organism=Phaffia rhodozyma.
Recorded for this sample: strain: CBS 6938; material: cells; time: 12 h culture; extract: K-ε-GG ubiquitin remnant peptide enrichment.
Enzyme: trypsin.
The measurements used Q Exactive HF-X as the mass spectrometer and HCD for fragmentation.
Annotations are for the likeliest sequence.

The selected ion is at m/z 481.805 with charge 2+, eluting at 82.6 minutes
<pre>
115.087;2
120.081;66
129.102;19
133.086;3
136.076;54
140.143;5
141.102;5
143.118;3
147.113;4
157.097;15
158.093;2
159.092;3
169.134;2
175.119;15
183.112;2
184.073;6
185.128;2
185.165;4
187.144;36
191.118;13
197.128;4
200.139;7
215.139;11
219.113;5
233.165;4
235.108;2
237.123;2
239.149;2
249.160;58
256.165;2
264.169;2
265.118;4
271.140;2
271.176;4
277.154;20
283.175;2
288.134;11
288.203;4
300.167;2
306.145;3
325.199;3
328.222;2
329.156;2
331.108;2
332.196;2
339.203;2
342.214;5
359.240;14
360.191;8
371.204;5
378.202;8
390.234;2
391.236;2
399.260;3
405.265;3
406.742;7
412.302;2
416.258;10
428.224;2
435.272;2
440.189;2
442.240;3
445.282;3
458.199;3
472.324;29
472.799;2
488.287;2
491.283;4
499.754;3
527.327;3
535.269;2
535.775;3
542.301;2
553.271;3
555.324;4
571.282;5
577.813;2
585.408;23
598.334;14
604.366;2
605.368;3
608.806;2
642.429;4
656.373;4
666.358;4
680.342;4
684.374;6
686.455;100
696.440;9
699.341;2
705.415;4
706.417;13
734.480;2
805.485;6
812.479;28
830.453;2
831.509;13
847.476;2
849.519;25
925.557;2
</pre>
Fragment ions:
175.119,y1
288.203,y2
359.240,y3
472.324,y4
585.408,y5
686.455,y6
849.519,y7
277.154,b2
378.202,b3
491.283,b4
604.366,b5
158.093,y1-NH3
271.176,y2-NH3
342.214,y3-NH3
831.509,y7-H2O
416.258,y7-H2O^2
360.191,b3-H2O
249.160,a2
472.799,prec-H2O^2
185.128,internal IA
237.123,internal YT-CO
265.118,internal YT
328.222,internal TLI
399.260,internal TLIA
136.076,imm(Y)
Proposed peptide: IYTLIALR (high, 99%)
Modifications: none | Theoretical neutral mass: 961.5961 Da | Protein match: glutamine--tRNA ligase (A0A0F7SI40) | Organism: Phaffia rhodozyma | Observed mass: 961.595 Da | Order not shown by the fragments: none
Looks chimeric with: TIASFLPARPPFK, charge 3, m/z 482.28; its peaks: y1 147.113, b2 215.139, y3 391.236, y4 488.287, y7 812.479, y8 925.557